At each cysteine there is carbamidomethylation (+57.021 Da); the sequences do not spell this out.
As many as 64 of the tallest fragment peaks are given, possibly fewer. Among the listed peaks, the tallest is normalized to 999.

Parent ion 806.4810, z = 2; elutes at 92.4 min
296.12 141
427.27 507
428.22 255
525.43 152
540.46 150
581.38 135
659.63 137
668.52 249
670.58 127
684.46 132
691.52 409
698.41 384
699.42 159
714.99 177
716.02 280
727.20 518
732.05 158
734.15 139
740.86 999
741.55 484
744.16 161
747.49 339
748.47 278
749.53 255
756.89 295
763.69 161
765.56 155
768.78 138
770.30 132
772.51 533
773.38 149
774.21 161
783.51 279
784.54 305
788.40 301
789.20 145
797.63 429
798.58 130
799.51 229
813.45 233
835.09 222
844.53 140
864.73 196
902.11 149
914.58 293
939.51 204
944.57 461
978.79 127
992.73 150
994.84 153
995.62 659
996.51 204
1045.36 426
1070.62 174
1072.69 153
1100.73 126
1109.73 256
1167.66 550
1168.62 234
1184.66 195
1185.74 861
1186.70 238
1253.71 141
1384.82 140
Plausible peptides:
1. KVTVNGVDMKLPVVL: 0.99
Mods: none; Theoretical neutral mass: 1610.9429 Da; Intensity explained: 36%; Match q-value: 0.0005; Protein match: IgGFc-binding protein (FCGBP, Q9Y6R7); Protein's organism: Homo sapiens; Precursor neutral mass: 1610.947 Da; Order not shown by the fragments: K1-V2, T3-V4, G6-V7, P12-V13, V14-L15
Fragment matches: y4 427.27; y5 540.46; y6 668.52; y7 799.51; y8 914.58; y10 1070.62; y11 1184.66; y13 1384.82; b7 698.41; b8 813.45; b9 944.57; b10 1072.69; b11 1185.74; b13 2+ 691.52; b5-NH3 525.43; b6-H2O 581.38; b11-H2O or y11-NH3 1167.66; precursor-H2O 2+ 797.63; b7 isotope 699.42; b11 isotope 1186.70

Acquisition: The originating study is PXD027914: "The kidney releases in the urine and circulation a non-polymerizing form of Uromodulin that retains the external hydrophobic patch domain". Sample species: Homo sapiens. Conditions of this sample: method: Orbitrap Fusion Lumos, chymotrypsin digest, CID. The proteins were cleaved with chymotrypsin. Fragmented using CID. MS2 resolution: low (0.5 m/z tolerance).